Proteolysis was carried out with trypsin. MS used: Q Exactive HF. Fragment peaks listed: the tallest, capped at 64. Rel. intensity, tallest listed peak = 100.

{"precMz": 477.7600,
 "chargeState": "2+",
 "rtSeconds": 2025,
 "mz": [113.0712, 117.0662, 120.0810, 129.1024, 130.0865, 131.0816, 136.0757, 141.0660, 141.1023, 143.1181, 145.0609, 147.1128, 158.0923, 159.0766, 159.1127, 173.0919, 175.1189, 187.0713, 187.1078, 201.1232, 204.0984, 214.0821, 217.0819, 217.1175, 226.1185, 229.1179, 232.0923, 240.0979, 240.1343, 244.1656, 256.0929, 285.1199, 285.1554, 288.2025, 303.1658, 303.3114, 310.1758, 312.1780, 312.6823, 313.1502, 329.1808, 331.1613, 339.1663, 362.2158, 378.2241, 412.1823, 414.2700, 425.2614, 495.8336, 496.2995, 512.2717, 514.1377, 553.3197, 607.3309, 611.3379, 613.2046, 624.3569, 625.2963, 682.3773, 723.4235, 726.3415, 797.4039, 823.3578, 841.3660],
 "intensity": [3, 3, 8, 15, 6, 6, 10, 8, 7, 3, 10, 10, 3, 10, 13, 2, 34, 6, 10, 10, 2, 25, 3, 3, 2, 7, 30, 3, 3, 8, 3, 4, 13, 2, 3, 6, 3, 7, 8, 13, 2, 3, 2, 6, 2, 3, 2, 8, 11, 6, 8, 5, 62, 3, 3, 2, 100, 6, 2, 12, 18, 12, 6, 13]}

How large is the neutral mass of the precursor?
953.505 Da, i.e. (m/z − 1.00728) × 2.

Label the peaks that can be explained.
ion	m/z
y1	175.12
y2	312.18
y3	425.26
y4	496.30
y5	553.32
y6	624.36
y6^2	312.68
y7	723.42
y7^2	362.22
b2	145.06
b3	232.09
b4	331.16
y1-NH3	158.09
y6-NH3	607.33
b3-H2O	214.08
b4-H2O	313.15
a2	117.07
a3	204.10
a4	303.17
int. SV-CO	159.11
int. SV	187.11

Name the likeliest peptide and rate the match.
SGSVAGALHR [near certain]

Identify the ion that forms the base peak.
m/z 624.3569 is y6: the last 6 residues (AGALHR), charge 1+.